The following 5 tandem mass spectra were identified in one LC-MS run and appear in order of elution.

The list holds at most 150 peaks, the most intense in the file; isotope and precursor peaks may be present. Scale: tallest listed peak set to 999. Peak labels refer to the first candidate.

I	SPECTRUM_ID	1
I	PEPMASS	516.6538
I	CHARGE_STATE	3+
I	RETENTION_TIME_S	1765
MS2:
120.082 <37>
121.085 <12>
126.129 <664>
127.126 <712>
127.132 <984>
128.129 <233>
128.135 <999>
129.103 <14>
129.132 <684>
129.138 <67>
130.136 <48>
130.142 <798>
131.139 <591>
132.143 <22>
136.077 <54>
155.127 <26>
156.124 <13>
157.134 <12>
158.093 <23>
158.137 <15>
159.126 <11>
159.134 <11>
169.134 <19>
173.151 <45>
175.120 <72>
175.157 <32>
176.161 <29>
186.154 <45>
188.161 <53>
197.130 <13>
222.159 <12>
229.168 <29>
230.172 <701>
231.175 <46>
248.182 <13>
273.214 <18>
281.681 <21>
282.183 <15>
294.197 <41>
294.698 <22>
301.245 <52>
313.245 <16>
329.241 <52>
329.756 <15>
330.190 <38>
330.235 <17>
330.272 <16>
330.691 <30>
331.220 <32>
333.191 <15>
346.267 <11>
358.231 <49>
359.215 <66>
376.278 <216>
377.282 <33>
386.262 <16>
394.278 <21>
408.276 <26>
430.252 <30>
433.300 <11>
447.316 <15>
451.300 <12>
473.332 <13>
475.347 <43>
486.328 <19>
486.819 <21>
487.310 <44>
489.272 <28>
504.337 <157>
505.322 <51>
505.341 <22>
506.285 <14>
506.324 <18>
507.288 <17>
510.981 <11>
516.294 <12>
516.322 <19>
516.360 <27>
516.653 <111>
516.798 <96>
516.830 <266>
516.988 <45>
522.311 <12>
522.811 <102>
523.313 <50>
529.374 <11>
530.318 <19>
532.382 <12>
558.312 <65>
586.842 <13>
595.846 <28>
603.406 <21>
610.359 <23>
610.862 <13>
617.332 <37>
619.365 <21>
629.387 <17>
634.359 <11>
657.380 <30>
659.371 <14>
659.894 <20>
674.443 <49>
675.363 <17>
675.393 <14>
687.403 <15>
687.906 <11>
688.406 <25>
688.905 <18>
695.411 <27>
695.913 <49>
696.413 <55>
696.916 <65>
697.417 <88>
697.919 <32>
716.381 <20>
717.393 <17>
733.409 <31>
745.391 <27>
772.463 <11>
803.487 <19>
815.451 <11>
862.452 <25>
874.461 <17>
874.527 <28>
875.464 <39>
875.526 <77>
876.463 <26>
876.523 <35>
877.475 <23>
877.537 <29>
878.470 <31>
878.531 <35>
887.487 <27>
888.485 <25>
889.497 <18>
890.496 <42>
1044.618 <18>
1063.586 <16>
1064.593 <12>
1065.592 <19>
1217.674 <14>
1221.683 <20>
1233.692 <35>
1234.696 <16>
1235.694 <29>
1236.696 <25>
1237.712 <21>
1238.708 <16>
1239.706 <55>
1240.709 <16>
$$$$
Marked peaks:
m/z 126.129: tag reporter
m/z 127.126: tag reporter
m/z 127.132: tag reporter
m/z 128.129: tag reporter
m/z 128.135: tag reporter
m/z 129.132: tag reporter
m/z 129.138: tag reporter
m/z 130.136: tag reporter
m/z 130.142: tag reporter
m/z 131.139: tag reporter
m/z 132.143: tag reporter isotope
m/z 230.172: whole tag
m/z 231.175: whole tag isotope
m/z 301.245: a1
m/z 329.241: b1
m/z 376.278: y1
m/z 377.282: y1 isotope
m/z 408.276: b3^2+
m/z 486.328: y2-18
m/z 487.310: y2-17
m/z 504.337: y2
m/z 505.341: y2 isotope
m/z 510.981: p-17^3+
m/z 516.653: p^3+
m/z 516.988: p^3+ isotope
m/z 522.811: b5^2+
m/z 523.313: b5^2+ isotope
m/z 586.842: b6^2+
m/z 610.359: y6^2+
m/z 610.862: y6^2+ isotope
m/z 619.365: y3
m/z 716.381: y4-17
m/z 733.409: y4
m/z 862.452: y5
m/z 1044.618: b5
Candidate peptides:
1. (+229.16)-VK(+229.16)ENDQK(+229.16) (highly likely)
Elemental formula: C59[13C]12H121N14[15N]3O20; Taxon: Mus musculus; Observed mass: 1546.940 Da

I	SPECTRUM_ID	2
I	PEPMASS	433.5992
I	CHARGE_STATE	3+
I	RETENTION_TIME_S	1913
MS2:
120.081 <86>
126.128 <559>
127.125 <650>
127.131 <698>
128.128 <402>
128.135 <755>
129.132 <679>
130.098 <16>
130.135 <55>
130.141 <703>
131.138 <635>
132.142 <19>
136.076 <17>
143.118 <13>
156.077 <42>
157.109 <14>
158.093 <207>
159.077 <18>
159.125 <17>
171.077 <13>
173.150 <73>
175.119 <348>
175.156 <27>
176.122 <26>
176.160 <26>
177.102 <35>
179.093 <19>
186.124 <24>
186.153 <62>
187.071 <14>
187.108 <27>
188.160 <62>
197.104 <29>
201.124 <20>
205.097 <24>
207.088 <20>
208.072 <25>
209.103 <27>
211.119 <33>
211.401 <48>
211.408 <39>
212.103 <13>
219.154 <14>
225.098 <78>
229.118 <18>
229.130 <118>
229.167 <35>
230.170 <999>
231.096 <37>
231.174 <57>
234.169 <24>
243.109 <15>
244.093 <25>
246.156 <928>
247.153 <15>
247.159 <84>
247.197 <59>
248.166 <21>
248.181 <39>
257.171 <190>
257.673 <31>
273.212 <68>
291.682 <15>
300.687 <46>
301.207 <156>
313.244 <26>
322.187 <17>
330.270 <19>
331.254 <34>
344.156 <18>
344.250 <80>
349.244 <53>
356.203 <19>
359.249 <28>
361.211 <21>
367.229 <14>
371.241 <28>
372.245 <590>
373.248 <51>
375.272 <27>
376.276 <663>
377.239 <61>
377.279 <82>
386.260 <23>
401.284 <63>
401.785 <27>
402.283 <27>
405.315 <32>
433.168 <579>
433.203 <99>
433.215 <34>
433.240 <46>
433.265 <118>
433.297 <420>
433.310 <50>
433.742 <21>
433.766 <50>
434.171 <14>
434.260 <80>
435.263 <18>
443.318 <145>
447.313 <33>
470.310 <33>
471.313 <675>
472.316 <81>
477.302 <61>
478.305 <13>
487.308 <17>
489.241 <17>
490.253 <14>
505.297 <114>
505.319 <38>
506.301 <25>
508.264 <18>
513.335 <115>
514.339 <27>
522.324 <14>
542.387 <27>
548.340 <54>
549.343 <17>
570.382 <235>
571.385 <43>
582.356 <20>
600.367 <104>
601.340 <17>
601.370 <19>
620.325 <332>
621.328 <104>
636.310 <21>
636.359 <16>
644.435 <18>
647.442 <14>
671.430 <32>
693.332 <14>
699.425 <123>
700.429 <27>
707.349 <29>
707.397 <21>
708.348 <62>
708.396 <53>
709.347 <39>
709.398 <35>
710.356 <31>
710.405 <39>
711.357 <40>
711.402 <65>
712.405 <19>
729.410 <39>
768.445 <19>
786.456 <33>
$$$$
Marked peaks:
m/z 126.128: tag reporter
m/z 127.125: tag reporter
m/z 127.131: tag reporter
m/z 128.128: tag reporter
m/z 128.135: tag reporter
m/z 129.132: tag reporter
m/z 130.135: tag reporter
m/z 130.141: tag reporter
m/z 131.138: tag reporter
m/z 132.142: tag reporter isotope
m/z 230.170: whole tag
m/z 231.174: whole tag isotope
m/z 257.171: y2^2+
m/z 257.673: y2^2+ isotope
m/z 273.212: a1
m/z 291.682: y3-18^2+
m/z 300.687: y3^2+
m/z 301.207: b1
m/z 344.250: a2
m/z 356.203: y4-18^2+
m/z 359.249: y1-17
m/z 372.245: b2
m/z 373.248: b2 isotope
m/z 376.276: y1
m/z 377.279: y1 isotope
m/z 443.318: a3
m/z 471.313: b3
m/z 472.316: b3 isotope
m/z 513.335: y2
m/z 514.339: y2 isotope
m/z 542.387: a4
m/z 570.382: b4
m/z 571.385: b4 isotope
m/z 582.356: y3-18
m/z 600.367: y3
m/z 601.370: y3 isotope
m/z 671.430: a5
m/z 699.425: b5
m/z 700.429: b5 isotope
m/z 711.402: y4-18
m/z 712.405: y4-18 isotope
m/z 729.410: y4
m/z 768.445: b6-18
m/z 786.456: b6
Candidate peptides:
1. (+229.16)-AAVVESHK(+229.16) (almost certain)
Elemental formula: C52[13C]8H101N13[15N]2O16; Taxon: Mus musculus; Observed mass: 1297.776 Da

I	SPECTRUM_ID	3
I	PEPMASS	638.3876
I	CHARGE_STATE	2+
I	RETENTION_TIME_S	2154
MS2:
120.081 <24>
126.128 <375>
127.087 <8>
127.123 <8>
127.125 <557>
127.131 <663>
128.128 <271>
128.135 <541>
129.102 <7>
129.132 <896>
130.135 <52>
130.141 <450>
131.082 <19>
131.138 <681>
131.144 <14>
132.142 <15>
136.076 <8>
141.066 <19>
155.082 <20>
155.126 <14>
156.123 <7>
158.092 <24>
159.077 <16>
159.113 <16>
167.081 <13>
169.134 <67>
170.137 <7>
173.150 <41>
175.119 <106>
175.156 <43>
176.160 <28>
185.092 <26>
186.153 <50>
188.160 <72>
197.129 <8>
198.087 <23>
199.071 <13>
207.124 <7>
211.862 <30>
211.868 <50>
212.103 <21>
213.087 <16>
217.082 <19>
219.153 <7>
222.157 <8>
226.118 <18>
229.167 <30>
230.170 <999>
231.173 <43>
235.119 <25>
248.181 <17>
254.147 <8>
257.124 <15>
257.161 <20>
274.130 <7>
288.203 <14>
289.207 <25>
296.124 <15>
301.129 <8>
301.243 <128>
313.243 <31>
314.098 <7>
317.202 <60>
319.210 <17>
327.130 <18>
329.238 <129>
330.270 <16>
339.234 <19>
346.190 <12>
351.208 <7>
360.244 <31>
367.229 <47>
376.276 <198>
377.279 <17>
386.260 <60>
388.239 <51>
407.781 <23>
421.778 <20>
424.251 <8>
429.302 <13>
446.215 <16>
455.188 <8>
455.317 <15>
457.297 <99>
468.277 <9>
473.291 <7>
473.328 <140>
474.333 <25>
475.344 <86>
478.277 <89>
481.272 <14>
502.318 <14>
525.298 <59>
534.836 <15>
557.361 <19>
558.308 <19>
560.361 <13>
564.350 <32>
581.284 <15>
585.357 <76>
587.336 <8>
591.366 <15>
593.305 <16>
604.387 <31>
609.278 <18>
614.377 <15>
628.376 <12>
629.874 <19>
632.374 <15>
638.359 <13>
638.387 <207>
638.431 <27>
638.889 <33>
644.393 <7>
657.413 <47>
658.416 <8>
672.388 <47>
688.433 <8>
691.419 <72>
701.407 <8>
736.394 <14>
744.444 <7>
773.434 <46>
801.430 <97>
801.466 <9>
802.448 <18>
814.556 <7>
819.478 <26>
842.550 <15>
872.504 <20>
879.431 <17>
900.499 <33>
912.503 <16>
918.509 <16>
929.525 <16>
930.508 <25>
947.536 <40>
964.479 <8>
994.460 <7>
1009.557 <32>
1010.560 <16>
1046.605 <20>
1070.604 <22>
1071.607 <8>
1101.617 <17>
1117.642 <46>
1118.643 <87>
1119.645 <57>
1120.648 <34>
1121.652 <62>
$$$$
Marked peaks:
m/z 126.128: tag reporter
m/z 127.123: tag reporter
m/z 127.125: tag reporter
m/z 127.131: tag reporter
m/z 128.128: tag reporter
m/z 128.135: tag reporter
m/z 129.132: tag reporter
m/z 130.135: tag reporter
m/z 130.141: tag reporter
m/z 131.138: tag reporter
m/z 131.144: tag reporter
m/z 132.142: tag reporter isotope
m/z 230.170: whole tag
m/z 231.173: whole tag isotope
m/z 301.243: a1
m/z 329.238: b1
m/z 376.276: y1
m/z 377.279: y1 isotope
m/z 429.302: a2
m/z 457.297: b2
m/z 475.344: y2
m/z 557.361: a3
m/z 585.357: b3
m/z 604.387: y3
m/z 629.874: p-17^2+
m/z 638.387: p^2+
m/z 638.889: p^2+ isotope
m/z 644.393: a4
m/z 672.388: b4
m/z 691.419: y4
m/z 773.434: a5
m/z 801.430: b5
m/z 801.466: y5-18
m/z 802.448: y5-17
m/z 819.478: y5
m/z 872.504: a6
m/z 900.499: b6
m/z 929.525: y6-18
m/z 930.508: y6-17
m/z 947.536: y6
Candidate peptides:
1. (+229.16)-VQQSEVK(+229.16) (almost certain)
Elemental formula: C50[13C]8H100N12[15N]2O17; Taxon: Mus musculus; Observed mass: 1274.761 Da
Further peaks fit a co-eluting peptide: (+229.16)-HTGPNSPDTANDGFVR (3+), giving y1 175.119, b2 468.277, y4 478.277, b3 525.298, y5 593.305, b5 736.394, y8 879.431, y9 994.460

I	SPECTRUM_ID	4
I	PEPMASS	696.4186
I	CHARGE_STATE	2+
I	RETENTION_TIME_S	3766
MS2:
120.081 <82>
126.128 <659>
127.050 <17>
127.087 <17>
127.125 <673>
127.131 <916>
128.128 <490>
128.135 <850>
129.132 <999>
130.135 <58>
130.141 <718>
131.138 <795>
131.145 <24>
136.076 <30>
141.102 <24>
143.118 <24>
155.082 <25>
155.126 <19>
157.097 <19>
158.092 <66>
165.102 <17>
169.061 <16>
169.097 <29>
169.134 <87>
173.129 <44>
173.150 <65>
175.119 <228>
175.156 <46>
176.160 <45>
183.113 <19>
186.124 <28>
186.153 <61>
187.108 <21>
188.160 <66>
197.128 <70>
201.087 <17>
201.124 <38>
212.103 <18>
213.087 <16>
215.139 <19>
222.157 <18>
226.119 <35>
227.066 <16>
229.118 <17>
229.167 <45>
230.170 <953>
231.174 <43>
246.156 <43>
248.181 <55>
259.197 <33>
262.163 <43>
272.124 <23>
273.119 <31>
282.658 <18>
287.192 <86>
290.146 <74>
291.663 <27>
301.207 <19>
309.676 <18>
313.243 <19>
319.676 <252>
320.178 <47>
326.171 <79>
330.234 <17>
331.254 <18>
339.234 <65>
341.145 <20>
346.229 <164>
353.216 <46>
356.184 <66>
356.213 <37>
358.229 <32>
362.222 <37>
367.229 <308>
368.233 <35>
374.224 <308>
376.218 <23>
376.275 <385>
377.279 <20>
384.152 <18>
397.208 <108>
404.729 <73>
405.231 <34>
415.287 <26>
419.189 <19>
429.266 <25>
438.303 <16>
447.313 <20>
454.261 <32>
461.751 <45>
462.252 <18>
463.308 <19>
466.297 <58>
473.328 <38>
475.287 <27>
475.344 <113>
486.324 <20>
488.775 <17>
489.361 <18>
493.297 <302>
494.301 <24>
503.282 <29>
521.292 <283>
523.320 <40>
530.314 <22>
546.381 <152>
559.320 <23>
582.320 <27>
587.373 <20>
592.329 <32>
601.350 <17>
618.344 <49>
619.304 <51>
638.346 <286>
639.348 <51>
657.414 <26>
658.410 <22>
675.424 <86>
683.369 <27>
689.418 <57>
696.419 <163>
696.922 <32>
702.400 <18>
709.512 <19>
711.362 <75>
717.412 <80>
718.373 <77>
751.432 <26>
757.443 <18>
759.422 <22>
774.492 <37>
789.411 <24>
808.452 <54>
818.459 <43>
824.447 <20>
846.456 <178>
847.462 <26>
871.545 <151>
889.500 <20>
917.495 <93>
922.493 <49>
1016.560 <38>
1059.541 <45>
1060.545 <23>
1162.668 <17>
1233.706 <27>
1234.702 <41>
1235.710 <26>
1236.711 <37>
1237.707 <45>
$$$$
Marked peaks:
m/z 120.081: F immonium
m/z 126.128: tag reporter
m/z 127.125: tag reporter
m/z 127.131: tag reporter
m/z 128.128: tag reporter
m/z 128.135: tag reporter
m/z 129.132: tag reporter
m/z 130.135: tag reporter
m/z 130.141: tag reporter
m/z 131.138: tag reporter
m/z 131.145: tag reporter
m/z 230.170: whole tag
m/z 231.174: whole tag isotope
m/z 259.197: a1
m/z 287.192: b1
m/z 326.171: int PVE
m/z 346.229: a2
m/z 356.213: b2-18
m/z 374.224: b2
m/z 376.275: y1
m/z 377.279: y1 isotope
m/z 397.208: int PVEA
m/z 475.344: y2
m/z 493.297: a3
m/z 494.301: a3 isotope
m/z 503.282: b3-18
m/z 521.292: b3
m/z 546.381: y3
m/z 618.344: b4
m/z 657.414: y4-18
m/z 675.424: y4
m/z 689.418: a5
m/z 696.419: p^2+
m/z 696.922: p^2+ isotope
m/z 717.412: b5
m/z 774.492: y5
m/z 818.459: a6
m/z 846.456: b6
m/z 847.462: b6 isotope
m/z 871.545: y6
m/z 889.500: a7
m/z 917.495: b7
m/z 1016.560: b8
Candidate peptides:
1. (+229.16)-GSFPVEAVK(+229.16) (almost certain)
Elemental formula: C59[13C]8H108N12[15N]2O17; Taxon: Mus musculus; Observed mass: 1390.823 Da
Further peaks fit a co-eluting peptide: (+229.16)-HVGDLGNVTAGK(+229.16)DGVANVSIEDR (4+), giving y1 175.119, y2 290.146, y3 419.189, b2 466.297, b3 523.320, y5 619.304, b4 638.346, y6 718.373, b5 751.432, b6 808.452, b7 922.493, y10 1059.541

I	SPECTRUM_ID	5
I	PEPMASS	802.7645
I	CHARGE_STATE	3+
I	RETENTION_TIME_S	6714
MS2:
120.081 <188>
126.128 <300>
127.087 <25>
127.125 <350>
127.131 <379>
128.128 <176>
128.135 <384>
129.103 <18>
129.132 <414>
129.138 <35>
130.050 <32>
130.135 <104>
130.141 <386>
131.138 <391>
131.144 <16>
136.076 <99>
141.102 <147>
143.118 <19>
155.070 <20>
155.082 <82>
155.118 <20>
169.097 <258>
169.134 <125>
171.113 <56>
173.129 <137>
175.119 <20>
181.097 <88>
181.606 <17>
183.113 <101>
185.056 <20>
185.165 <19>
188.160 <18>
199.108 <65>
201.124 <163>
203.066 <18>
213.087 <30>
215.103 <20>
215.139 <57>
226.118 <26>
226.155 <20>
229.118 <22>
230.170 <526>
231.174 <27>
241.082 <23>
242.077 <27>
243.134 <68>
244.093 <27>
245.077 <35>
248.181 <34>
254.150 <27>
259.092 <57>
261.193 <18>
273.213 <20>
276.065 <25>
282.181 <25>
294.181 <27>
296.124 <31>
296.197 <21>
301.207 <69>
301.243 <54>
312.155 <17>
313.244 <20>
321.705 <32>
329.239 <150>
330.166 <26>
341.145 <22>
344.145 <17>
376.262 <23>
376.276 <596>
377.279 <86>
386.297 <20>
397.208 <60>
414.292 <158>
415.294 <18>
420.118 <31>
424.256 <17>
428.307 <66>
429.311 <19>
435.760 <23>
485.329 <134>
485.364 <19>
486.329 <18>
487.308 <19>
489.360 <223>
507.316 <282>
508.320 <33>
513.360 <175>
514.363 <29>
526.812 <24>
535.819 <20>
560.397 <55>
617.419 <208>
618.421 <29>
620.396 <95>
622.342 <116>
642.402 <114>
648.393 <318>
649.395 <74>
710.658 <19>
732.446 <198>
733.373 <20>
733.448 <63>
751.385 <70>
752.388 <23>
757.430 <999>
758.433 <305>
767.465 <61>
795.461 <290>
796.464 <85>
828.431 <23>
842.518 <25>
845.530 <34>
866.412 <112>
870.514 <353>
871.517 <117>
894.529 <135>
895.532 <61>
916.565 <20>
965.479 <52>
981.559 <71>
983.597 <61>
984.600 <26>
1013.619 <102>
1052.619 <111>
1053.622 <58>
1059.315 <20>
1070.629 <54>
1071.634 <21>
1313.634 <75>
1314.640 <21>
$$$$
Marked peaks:
m/z 126.128: tag reporter
m/z 127.125: tag reporter
m/z 127.131: tag reporter
m/z 128.128: tag reporter
m/z 128.135: tag reporter
m/z 129.132: tag reporter
m/z 129.138: tag reporter
m/z 130.135: tag reporter
m/z 130.141: tag reporter
m/z 131.138: tag reporter
m/z 131.144: tag reporter
m/z 230.170: whole tag
m/z 231.174: whole tag isotope
m/z 273.213: a1
m/z 301.207: b1
m/z 312.155: int SLE-18
m/z 330.166: int SLE
m/z 344.145: int VED
m/z 376.276: y1
m/z 377.279: y1 isotope
m/z 386.297: a2
m/z 414.292: b2
m/z 415.294: b2 isotope
m/z 485.364: a3
m/z 507.316: y2
m/z 508.320: y2 isotope
m/z 513.360: b3
m/z 514.363: b3 isotope
m/z 622.342: y3
m/z 642.402: b4
m/z 733.373: y4-18
m/z 751.385: y4
m/z 752.388: y4 isotope
m/z 757.430: b5
m/z 758.433: b5 isotope
m/z 842.518: a6
m/z 866.412: y5
m/z 870.514: b6
m/z 871.517: b6 isotope
m/z 965.479: y6
m/z 983.597: b7
m/z 984.600: b7 isotope
m/z 1052.619: b8-18
m/z 1053.622: b8-18 isotope
m/z 1070.629: b8
m/z 1071.634: b8 isotope
Candidate peptides:
1. (+229.16)-ALVEDIISLEEVDEDMK(+229.16) (almost certain)
Elemental formula: C99[13C]8H178N20[15N]2O37S; Taxon: Mus musculus; Observed mass: 2405.272 Da

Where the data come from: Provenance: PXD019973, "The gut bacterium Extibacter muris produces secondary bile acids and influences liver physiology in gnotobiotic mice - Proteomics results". Organism of origin: Mus musculus. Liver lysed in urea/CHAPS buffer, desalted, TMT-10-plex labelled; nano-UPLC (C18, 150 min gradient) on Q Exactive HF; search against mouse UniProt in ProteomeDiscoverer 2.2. Recorded for this sample: material: liver. Proteolytic enzyme: trypsin. MS/MS acquired on Q Exactive HF.